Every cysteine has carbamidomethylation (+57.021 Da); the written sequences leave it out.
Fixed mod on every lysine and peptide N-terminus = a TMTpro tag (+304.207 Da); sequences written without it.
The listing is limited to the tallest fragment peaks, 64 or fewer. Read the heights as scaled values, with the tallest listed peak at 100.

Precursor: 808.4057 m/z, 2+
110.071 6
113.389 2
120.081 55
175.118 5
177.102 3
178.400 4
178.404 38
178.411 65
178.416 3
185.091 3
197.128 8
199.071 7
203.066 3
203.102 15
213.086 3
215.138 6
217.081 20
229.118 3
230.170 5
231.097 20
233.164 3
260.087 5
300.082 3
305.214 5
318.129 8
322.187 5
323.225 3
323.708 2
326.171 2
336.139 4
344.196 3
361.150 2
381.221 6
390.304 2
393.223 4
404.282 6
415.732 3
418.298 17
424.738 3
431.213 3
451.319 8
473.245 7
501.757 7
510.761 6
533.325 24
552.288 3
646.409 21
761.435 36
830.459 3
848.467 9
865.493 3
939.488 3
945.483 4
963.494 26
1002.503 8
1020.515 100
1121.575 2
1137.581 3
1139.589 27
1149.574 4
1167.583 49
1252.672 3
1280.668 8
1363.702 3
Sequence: IDLDSDGFLTES
Match confidence: confident
Monoisotopic mass: 1614.7949 Da
Observed mass: 1614.797 Da
Order not fixed by the main ion series: T10-S12
Assigned peaks: 336.139 y3; 418.298 b1; 533.325 b2; 646.409 b3; 761.435 b4; 848.467 b5; 963.494 b6; 1020.515 b7; 1167.583 b8; 1280.668 b9; 217.081 y2-H2O; 318.129 y3-H2O; 431.213 y4-H2O; 830.459 b5-H2O; 945.483 b6-H2O; 1002.503 b7-H2O; 1149.574 b8-H2O; 1363.702 b10-H2O; 390.304 a1; 1139.589 a8; 1252.672 a9; 197.128 internal-LT-H2O; 203.066 internal-DS; 203.102 internal-TE-CO; 213.086 internal-TE-H2O; 215.138 internal-LT; 229.118 internal-DL; 231.097 internal-TE; 260.087 internal-SDG; 120.081 imm F; 305.214 intact tag

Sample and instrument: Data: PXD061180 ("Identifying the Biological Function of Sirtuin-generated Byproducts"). The biological material was derived from Homo sapiens. Sample conditions: strain: HCT116; material: cell lysate; extract: soluble fraction after 48-58 °C heat gradient; multiplexed treatments: water control, O-acetyl-ADP-ribose, ADP-ribose, nicotinamide, NAD, AMP (1 mM each). The enzyme used for digestion was trypsin. Mass spectrometer Orbitrap Fusion Lumos, fragmentation HCD.